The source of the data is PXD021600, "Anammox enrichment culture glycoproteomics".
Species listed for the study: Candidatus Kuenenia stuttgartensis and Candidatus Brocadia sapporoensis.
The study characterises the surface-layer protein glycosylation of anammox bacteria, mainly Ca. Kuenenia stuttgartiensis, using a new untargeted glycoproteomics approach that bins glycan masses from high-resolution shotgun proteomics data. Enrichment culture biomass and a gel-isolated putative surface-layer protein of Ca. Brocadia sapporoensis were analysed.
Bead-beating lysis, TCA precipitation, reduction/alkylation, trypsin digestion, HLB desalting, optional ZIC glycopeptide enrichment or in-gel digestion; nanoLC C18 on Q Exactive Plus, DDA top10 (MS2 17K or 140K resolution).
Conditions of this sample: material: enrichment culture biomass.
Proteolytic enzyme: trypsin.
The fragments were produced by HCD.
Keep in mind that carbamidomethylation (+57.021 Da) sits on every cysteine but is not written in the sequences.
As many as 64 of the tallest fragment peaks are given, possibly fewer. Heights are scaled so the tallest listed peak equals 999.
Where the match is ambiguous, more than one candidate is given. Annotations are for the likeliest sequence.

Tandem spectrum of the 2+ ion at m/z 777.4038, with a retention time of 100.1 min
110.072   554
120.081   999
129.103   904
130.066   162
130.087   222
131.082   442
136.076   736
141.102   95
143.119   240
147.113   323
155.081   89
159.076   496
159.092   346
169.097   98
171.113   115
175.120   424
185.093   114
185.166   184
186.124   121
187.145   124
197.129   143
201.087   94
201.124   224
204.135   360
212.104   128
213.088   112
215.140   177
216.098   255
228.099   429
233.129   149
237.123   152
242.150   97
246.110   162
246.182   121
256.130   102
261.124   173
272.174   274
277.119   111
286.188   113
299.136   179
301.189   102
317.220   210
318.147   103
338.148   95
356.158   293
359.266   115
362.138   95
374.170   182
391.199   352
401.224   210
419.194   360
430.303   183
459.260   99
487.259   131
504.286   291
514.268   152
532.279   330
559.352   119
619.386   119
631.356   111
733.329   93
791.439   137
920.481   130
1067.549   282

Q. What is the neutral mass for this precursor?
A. The expression (m/z − 1.00728) × 2 evaluates to 1552.793 Da.

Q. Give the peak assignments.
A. {"y1 +K": 147.113, "y2 +G": 204.135, "y3 +L": 317.220, "y4 +L": 430.303, "y5 +E": 559.352, "y7 +TM": 791.439, "y8 +E": 920.481, "y9 +F": 1067.549, "b2 +SA": 159.076, "b3 +S": 246.110, "b5 +AG": 374.170, "b6 +I": 487.259, "y1-H2O": 129.103, "y1-NH3": 130.087, "y2-H2O": 186.124, "b3-H2O": 228.099, "b4-H2O": 299.136, "b5-H2O": 356.158, "a2": 131.082, "a6": 459.260, "SAG internal": 216.098, "AGI internal": 242.150, "ETM internal": 362.138, "immonium F": 120.081}

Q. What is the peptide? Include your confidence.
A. SASAGIFETMELLGK
Match probability: 0.99

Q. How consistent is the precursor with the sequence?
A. From the calculated m/z, 777.3976, an error of +7.9 ppm follows.

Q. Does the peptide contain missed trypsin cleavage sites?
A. Missed sites: 0.